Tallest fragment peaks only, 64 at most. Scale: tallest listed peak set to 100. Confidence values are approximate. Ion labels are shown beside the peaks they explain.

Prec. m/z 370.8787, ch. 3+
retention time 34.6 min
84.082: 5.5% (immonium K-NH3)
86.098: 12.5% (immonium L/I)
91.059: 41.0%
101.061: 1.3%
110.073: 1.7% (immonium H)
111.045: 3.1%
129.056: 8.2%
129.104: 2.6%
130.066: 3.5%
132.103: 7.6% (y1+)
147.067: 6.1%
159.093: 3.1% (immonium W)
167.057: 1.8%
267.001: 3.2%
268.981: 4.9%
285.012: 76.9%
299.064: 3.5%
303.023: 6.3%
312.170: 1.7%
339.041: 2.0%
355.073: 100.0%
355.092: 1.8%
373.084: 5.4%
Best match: KEHQKAWAL (confidence 60%)
Precursor neutral mass: 1109.614 Da

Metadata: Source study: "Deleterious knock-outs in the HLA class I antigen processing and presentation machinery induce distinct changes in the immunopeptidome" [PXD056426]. Organism of origin: Homo sapiens. The sample: strain: HAP1; material: cultured cells; extract: HLA class I immunopeptides (W6/32 immunoprecipitation). Protease: none. Instrument: Q Exactive HF, HCD.